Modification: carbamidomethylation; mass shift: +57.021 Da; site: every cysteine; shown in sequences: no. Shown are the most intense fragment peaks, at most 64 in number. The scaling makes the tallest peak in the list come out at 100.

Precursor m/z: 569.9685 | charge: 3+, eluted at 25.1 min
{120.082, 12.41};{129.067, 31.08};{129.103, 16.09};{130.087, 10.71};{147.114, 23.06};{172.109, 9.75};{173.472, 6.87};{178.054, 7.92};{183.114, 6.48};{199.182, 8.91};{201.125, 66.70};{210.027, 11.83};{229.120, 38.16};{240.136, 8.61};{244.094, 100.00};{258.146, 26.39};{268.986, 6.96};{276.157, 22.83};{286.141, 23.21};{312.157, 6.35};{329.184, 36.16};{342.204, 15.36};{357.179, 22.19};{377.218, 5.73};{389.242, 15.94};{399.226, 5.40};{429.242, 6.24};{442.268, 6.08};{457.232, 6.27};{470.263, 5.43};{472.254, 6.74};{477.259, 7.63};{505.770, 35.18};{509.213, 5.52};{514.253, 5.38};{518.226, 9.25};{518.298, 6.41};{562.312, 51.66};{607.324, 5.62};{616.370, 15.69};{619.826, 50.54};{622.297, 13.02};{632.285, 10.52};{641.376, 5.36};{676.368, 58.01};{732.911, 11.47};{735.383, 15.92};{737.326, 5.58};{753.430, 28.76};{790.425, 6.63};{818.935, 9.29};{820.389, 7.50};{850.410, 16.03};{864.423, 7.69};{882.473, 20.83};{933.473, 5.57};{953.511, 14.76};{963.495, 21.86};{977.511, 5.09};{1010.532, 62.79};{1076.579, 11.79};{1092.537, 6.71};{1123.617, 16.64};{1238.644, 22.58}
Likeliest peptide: AGDILDLGAEHNIIEK
Conf.: very strong
Chemical formula: C74H122N20O26
Theoretical neutral mass: 1706.8839 Da
Precursor error: -0.1 ppm
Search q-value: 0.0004
From protein: Protein RecA (recA, Q1PYI7)
Location: 279-294
Species: Kuenenia stuttgartiensis
Observed mass: 1706.884 Da
Order not shown by the fragments: N12-I13
Identified fragments: 147.114 [y1+]; 276.157 [y2+]; 389.242 [y3+]; 616.370 [y5+]; 753.430 [y6+]; 377.218 [y6++]; 882.473 [y7+]; 953.511 [y8+]; 477.259 [y8++]; 1010.532 [y9+]; 505.770 [y9++]; 1123.617 [y10+]; 562.312 [y10++]; 1238.644 [y11+]; 619.826 [y11++]; 676.368 [y12++]; 732.911 [y13++]; 790.425 [y14++]; 818.935 [y15++]; 129.067 [b2+]; 244.094 [b3+]; 357.179 [b4+]; 470.263 [b5+]; 1092.537 [b11+]; 129.103 [y1-H2O+]; 130.087 [y1-NH3+]; 258.146 [y2-H2O+]; 329.184 [a4+]; 442.268 [a5+]; 201.125 [internal-DI-CO]; 229.120 [internal-DI]; 286.141 [internal-GDI]; 342.204 [internal-DIL]; 399.226 [internal-GDIL]; 457.232 [internal-DILD]

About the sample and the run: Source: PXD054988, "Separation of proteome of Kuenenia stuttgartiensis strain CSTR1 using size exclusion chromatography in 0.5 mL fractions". The sample derives from Candidatus Kuenenia stuttgartensis. Sample details: run type: fraction series; strain: CSTR1; material: cell extract; extract: size exclusion fraction F18 (0.5 mL); fraction: F18. The proteins were cleaved with trypsin. Precursors were fragmented using HCD; instrument: Orbitrap Fusion.